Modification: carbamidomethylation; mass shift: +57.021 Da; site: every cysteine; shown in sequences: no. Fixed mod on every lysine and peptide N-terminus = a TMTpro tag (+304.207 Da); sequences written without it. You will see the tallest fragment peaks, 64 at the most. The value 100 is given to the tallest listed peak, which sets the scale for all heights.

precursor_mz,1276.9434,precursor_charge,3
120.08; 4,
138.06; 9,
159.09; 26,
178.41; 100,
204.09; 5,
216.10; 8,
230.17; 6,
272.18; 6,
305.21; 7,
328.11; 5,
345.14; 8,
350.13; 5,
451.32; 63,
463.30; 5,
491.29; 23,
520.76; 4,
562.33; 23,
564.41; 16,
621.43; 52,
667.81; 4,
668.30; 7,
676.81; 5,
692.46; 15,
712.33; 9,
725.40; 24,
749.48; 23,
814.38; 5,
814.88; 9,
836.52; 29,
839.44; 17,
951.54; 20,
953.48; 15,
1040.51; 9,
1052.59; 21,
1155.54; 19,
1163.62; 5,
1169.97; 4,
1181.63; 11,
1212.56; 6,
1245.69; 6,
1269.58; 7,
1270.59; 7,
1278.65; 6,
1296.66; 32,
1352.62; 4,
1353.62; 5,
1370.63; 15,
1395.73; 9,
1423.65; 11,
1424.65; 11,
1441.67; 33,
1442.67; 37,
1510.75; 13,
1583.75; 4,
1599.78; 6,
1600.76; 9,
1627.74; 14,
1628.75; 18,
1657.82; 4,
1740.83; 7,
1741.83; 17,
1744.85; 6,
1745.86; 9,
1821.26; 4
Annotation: 120.08 immonium F, 159.09 immonium W, 216.10 SQ internal, 305.21 intact tag, 345.14 SQE internal, 350.13 SFD internal, 451.32 y_1, 463.30 a_1, 491.29 b_1, 562.33 b_2, 564.41 y_2, 621.43 y_3, 692.46 y_4, 725.40 b_3, 749.48 y_5, 836.52 y_6, 839.44 b_4, 951.54 y_7, 953.48 b_5, 1040.51 b_6, 1052.59 y_8, 1155.54 b_7, 1163.62 y_9-H2O, 1181.63 y_9, 1212.56 b_8, 1269.58 b_9, 1270.59 b_9 isotope, 1278.65 y_10-H2O, 1296.66 y_10, 1352.62 b_10-H2O, 1353.62 b_10-H2O isotope, 1370.63 b_10, 1395.73 y_11, 1423.65 b_11-H2O, 1424.65 b_11-H2O isotope, 1441.67 b_11, 1442.67 b_11 isotope, 1510.75 y_12, 1627.74 b_12, 1628.75 b_12 isotope, 1657.82 y_13, 1740.83 b_13, 1744.85 y_14, 1745.86 y_14 isotope
Proposed peptide: WAYNNSDGGTAWISQESFDVDETDSGAGLK (prob. 99%)
Formula: C155[13C]14H248N38[15N]4O59 | Error: +0.9 ppm | Intensity explained: 76% | Bond coverage: 27 of 29 | Measured neutral mass: 3827.808 Da

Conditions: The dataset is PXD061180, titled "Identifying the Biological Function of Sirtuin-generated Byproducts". Source organism: Homo sapiens. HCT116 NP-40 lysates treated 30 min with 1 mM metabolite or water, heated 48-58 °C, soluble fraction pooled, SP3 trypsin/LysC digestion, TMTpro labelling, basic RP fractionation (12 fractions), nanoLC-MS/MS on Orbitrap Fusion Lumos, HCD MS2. Conditions of this sample: strain: HCT116; material: cell lysate; extract: soluble fraction after 48-58 °C heat gradient; multiplexed treatments: water control, O-acetyl-ADP-ribose, ADP-ribose, nicotinamide, NAD, AMP (1 mM each). The protein sample was treated with trypsin for digestion. Spectra were recorded on Orbitrap Fusion Lumos using HCD fragmentation.